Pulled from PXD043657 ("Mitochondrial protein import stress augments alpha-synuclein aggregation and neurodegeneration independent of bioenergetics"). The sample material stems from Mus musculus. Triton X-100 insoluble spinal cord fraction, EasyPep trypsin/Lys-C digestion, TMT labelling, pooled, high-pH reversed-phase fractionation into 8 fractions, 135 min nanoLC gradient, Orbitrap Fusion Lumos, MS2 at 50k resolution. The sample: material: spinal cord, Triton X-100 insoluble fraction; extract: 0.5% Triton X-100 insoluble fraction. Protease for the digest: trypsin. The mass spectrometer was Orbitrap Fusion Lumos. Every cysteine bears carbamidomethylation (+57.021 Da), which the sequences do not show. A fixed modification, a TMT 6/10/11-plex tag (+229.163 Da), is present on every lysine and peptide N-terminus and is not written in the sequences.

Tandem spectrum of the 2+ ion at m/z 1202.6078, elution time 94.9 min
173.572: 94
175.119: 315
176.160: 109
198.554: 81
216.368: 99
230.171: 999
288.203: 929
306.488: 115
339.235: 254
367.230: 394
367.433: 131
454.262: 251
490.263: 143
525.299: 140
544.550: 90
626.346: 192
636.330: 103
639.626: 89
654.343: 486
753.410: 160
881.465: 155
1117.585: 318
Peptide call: HSAEVAGYQDSIGQLESDLR (very strong, 99%)
Calculated monoisotopic mass: 2403.1869 Da
Cleavages seen: 10 of 19
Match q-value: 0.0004
Observed mass: 2403.201 Da
Stretches of unproven order: A6-G7, Y8-D10, S11-E16, S17-D18
Peak labels: 175.119 (y1), 230.171 (whole tag), 288.203 (y2), 339.235 (a1), 367.230 (b1), 454.262 (b2), 490.263 (y4), 525.299 (b3), 626.346 (a4), 636.330 (b4-H2O), 654.343 (b4), 753.410 (b5), 881.465 (b7), 1117.585 (y10)